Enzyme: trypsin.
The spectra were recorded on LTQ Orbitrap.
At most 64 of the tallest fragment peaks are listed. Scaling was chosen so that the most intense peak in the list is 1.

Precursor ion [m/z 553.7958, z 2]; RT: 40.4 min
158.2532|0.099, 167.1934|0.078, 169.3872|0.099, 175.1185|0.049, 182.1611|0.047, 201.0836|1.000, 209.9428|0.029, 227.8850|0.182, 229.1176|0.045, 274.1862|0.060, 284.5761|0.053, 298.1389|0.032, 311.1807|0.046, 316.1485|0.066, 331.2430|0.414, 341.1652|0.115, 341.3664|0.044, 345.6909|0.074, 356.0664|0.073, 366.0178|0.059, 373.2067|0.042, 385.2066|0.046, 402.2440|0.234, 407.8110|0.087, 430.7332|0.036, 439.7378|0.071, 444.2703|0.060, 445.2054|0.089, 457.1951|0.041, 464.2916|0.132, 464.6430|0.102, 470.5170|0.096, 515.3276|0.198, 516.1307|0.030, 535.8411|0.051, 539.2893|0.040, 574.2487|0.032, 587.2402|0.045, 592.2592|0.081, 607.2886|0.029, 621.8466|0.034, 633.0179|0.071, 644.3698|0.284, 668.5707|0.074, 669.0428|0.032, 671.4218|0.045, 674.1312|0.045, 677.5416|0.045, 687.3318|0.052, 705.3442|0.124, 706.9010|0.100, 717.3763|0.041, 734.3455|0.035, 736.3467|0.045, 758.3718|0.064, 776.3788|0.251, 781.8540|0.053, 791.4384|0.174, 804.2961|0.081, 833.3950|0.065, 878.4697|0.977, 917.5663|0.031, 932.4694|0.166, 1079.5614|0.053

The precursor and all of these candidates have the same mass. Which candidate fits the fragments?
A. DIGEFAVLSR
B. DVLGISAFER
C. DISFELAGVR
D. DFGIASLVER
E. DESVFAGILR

C; DISFELAGVR. Matched b and y fragment ions: 5 for A, 3 for B, 15 for C, 2 for D and 2 for E.

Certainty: 99%
Fragment matches: 175.12 y1+, 229.12 b2+, 274.19 y2+, 298.14 b3-H2O+, 316.15 b3+, 402.24 y4+, 430.73 y8-H2O++, 439.74 y8++, 445.21 b4-H2O+, 515.33 y5+, 574.25 b5-H2O+, 592.26 b5+, 644.37 y6+, 687.33 b6-H2O+, 705.34 b6+, 758.37 b7-H2O+, 776.38 b7+, 791.44 y7+, 833.40 b8+, 878.47 y8+, 932.47 b9+